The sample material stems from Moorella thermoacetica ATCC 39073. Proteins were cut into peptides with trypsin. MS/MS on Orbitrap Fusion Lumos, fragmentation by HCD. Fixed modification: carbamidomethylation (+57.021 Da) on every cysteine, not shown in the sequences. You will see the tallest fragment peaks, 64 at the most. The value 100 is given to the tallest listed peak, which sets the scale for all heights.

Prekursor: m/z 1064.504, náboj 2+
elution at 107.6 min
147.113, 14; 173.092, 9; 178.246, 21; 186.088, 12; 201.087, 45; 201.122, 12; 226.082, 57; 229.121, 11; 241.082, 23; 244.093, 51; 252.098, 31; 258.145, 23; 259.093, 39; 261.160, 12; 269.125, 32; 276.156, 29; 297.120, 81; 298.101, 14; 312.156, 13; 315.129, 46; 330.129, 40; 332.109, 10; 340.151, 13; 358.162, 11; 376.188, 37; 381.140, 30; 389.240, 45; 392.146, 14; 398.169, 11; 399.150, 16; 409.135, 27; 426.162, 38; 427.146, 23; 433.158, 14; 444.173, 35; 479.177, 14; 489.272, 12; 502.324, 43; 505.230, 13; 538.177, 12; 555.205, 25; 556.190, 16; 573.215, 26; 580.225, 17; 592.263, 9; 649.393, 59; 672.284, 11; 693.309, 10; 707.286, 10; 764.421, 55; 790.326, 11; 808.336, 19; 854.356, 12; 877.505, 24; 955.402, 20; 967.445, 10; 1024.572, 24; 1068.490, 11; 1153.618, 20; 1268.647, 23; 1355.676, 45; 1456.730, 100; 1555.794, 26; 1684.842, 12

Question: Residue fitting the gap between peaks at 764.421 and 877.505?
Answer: Gap: 113.084 | Match: leucine or isoleucine (L/I) | Residue mass: 113.084

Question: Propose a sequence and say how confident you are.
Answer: ENAEEVTSDEFIDFLLEK (prob. 0.99)

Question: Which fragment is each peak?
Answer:
  147.113 y1
  276.156 y2
  389.240 y3
  502.324 y4
  649.393 y5
  764.421 y6
  877.505 y7
  1024.572 y8
  1153.618 y9
  1268.647 y10
  1355.676 y11
  1456.730 y12
  1555.794 y13
  1684.842 y14
  244.093 b2
  315.129 b3
  444.173 b4
  573.215 b5
  672.284 b6
  258.145 y2-H2O
  226.082 b2-H2O
  297.120 b3-H2O
  298.101 b3-NH3
  426.162 b4-H2O
  427.146 b4-NH3
  555.205 b5-H2O
  556.190 b5-NH3
  173.092 internal AE-CO
  186.088 internal NA
  201.087 internal AE
  201.122 internal VT
  229.121 internal EV
  241.082 internal EE-H2O
  259.093 internal EE
  261.160 internal FI
  330.129 internal AEE
  332.109 internal SDE
  340.151 internal EEV-H2O
  358.162 internal EEV
  376.188 internal FID
  392.146 internal DEF
  433.158 internal TSDE
  479.177 internal SDEF
  489.272 internal IDFL
  505.230 internal DEFI